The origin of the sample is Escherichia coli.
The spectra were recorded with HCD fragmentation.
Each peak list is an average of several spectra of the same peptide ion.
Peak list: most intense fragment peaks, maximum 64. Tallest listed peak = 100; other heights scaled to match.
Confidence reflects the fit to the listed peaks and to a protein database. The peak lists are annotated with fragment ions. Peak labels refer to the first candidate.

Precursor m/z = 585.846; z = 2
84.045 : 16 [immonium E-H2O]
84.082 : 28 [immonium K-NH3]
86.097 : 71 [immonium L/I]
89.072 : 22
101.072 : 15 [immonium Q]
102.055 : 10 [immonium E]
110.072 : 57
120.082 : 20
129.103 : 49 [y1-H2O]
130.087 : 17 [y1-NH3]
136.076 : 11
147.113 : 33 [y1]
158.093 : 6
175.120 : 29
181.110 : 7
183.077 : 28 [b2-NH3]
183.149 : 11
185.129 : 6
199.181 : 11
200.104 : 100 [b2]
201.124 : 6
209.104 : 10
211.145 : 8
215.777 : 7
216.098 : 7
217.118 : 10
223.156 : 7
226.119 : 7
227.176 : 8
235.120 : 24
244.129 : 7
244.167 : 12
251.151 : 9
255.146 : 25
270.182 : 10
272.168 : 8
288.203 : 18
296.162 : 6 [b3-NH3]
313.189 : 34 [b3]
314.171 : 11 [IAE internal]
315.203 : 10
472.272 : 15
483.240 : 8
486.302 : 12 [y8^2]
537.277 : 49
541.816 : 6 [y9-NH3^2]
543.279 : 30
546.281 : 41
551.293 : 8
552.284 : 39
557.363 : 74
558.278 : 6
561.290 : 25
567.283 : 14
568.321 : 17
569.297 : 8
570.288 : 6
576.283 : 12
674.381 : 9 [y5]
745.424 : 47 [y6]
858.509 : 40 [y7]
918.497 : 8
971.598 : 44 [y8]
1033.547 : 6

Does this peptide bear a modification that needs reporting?
The answer is no.

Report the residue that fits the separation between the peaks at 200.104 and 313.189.
The spacing comes out at 113.085. That corresponds to leucine or isoleucine (L/I), residue mass 113.084.

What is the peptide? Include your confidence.
AQLIAERLEK [confident]

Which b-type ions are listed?
b2 and b3.

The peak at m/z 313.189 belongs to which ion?
m/z 313.189 = b3; the first 3 residues (AQL), charge 1+.

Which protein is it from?
5'-3' exoribonuclease Rnm (rnm, P77766), residues 111 to 120.

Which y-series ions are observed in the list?
y1, y5, y6, y7 and y8.